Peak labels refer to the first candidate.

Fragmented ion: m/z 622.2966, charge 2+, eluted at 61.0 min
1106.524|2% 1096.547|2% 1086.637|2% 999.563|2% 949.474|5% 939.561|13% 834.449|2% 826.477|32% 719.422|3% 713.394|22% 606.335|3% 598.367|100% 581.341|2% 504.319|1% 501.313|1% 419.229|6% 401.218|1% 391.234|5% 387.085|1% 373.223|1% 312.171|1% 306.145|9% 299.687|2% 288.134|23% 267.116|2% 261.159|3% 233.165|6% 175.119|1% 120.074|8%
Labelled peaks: 606.335 (y5), 719.422 (y6), 834.449 (y7), 949.474 (y8), 1096.547 (y9), 261.159 (y2-H2O), 267.116 (a2)
Interpretation: M(ox)FDDIGRNFL 0.90
Elemental formula: C55H82N14O17S; Precursor error: +6.7 ppm; Bonds covered: 5 of 9; Taxon: Homo sapiens; Measured neutral mass: 1242.579 Da

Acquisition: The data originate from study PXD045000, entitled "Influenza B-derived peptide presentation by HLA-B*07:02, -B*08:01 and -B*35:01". Sampled organism(s): Homo sapiens. Cryomilled cell lysis, HLA-I immunoaffinity purification with W6/32, acid elution, RP-HPLC fractionation pooled into 9 pools, iRT peptides spiked; DDA LC-MS/MS on Q Exactive Plus. Sample conditions: strain: C1R.B*35:01; material: B-lymphoblastoid cells; genotype: transfected with HLA-B*35:01; treatment: uninfected; extract: HLA class I peptides immunopurified with W6/32 antibody; fraction: pool 4. Proteolytic digestion was not part of the sample preparation.